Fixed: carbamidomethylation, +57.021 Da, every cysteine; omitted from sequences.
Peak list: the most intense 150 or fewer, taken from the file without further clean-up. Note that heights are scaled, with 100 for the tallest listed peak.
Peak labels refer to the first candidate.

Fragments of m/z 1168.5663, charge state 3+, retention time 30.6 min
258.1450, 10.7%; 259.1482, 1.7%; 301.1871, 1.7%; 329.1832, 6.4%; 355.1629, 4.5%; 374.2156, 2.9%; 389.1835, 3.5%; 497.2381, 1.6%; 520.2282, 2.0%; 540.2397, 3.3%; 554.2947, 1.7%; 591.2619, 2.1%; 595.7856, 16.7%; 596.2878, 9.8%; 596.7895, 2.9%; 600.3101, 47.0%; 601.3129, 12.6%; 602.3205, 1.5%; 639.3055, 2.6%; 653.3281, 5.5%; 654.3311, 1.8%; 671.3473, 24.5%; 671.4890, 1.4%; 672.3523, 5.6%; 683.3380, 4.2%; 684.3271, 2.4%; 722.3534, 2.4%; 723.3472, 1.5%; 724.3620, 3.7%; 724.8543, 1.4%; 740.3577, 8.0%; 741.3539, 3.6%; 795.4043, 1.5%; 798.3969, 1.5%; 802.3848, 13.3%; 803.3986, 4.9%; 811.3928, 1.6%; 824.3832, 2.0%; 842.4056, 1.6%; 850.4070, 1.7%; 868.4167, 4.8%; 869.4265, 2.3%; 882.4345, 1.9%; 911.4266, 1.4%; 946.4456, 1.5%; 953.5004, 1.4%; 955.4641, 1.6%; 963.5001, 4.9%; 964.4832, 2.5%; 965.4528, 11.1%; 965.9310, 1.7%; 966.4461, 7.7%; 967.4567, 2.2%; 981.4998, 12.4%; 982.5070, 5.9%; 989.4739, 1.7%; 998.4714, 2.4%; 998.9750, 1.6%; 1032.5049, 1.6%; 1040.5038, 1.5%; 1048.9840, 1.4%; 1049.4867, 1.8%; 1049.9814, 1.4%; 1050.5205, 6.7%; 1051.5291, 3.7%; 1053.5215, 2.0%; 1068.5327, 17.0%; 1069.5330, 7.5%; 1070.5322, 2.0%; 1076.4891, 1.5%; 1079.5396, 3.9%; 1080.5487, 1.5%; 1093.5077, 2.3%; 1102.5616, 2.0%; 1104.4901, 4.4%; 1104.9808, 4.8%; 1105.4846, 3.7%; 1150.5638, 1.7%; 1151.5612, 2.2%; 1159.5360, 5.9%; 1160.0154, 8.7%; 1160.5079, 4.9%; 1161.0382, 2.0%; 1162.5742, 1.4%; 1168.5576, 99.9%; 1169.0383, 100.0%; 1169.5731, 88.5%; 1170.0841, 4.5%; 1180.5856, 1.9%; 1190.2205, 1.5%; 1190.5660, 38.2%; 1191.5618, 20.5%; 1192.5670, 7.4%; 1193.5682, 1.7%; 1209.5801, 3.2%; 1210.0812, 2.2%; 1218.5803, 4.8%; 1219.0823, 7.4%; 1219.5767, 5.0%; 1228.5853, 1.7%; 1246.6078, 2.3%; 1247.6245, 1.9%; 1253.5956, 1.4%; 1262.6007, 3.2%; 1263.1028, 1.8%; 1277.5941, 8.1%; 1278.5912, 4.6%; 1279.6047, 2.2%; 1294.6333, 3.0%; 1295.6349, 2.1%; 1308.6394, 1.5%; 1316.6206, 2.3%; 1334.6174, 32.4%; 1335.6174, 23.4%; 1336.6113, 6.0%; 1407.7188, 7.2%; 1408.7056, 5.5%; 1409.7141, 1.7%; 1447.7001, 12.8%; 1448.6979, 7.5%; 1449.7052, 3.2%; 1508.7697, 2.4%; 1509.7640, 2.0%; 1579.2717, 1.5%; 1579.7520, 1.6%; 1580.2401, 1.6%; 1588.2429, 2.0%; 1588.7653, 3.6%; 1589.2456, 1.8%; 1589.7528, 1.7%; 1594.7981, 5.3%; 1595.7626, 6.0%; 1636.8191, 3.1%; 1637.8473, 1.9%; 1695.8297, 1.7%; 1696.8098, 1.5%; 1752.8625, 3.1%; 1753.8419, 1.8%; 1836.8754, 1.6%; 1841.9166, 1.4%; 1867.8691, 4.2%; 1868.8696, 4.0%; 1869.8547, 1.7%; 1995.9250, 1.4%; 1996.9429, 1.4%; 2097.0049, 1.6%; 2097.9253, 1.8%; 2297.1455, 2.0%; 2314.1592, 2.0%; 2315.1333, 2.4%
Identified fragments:
- y3 +QAR, 374.22
- y5 +PE, 600.31
- y6 +A, 671.35
- y7 +M, 802.38
- y8 +Y, 965.45
- y9 +Q, 1093.51
- y10 +P, 1190.57
- y10++, 595.79
- y11 +S, 1277.59
- y11++, 639.31
- y12 +G, 1334.62
- y13 +L, 1447.70
- y13++, 724.36
- y15 +TF, 1695.83
- y17 +N(+0.98)G, 1867.87
- y18 +Q, 1995.93
- y18++, 998.47
- y19++ +T, 1048.98
- y22++ +PEI, 1218.58
- y29++, 1588.24
- b3 +SVA, 258.15
- b4 +A, 329.18
- b6 +PQ, 554.29
- b7 +E, 683.34
- b8 +G, 740.36
- b9 +Q, 868.42
- b10 +L, 981.50
- b11 +S, 1068.53
- b13 +PE, 1294.63
- b14 +I, 1407.72
- b15 +T, 1508.77
- b16 +Q, 1636.82
- y9-NH3, 1076.49
- y12-H2O, 1316.62
- y21-H2O++, 1161.04
- y22-H2O++, 1209.58
- y23-NH3++, 1253.60
- y29-NH3++, 1579.75
- b8-H2O, 722.35
- b9-H2O, 850.41
- b10-H2O, 963.50
- b10-NH3, 964.48
- b11-H2O, 1050.52
- a4, 301.19
- a10, 953.50
- p-H2O+++, 1162.57
- p+++, 1168.56
- PQE internal, 355.16
- PQY internal, 389.18
- PQEGQ internal, 540.24
- PQYMA internal, 591.26
- PQEGQL internal, 653.33
- b3 13C, 259.15
- y10++ 13C, 596.29
- y10++ 13C2, 596.79
- y5 13C, 601.31
- y5 13C2, 602.32
- PQEGQL internal 13C, 654.33
- y6 13C, 672.35
- b9 13C, 869.43
- b10 13C, 982.51
- y18++ 13C, 998.98
- y19++ 13C, 1049.49
- y19++ 13C2, 1049.98
- b11-H2O 13C, 1051.53
- b11 13C, 1069.53
- b11 13C2, 1070.53
- y10 13C, 1191.56
- y10 13C2, 1192.57
- y10 13C3, 1193.57
- y22-H2O++ 13C, 1210.08
- y22++ 13C, 1219.08
- y22++ 13C2, 1219.58
- y11 13C, 1278.59
- y11 13C2, 1279.60
- b13 13C, 1295.63
- y12 13C, 1335.62
- y12 13C2, 1336.61
- y13 13C, 1448.70
- y13 13C2, 1449.71
- b15 13C, 1509.76
- y29-NH3++ 13C, 1580.24
- y17 13C, 1868.87
- y18 13C, 1996.94
Match: SVAAPQEGQLSPEITQN(+0.98)GTFLGSPQYMAPEQAR
Confidence: more likely than not, 80%

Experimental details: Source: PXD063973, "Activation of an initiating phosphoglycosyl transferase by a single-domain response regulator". Organism(s): Myxococcus xanthus DK 1622. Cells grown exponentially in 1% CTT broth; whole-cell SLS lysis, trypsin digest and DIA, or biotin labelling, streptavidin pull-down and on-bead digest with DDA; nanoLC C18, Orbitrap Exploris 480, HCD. Sample conditions: strain: DK1622 background; material: cells. The sample was digested using trypsin. Instrument: Orbitrap Exploris 480; fragmentation: HCD.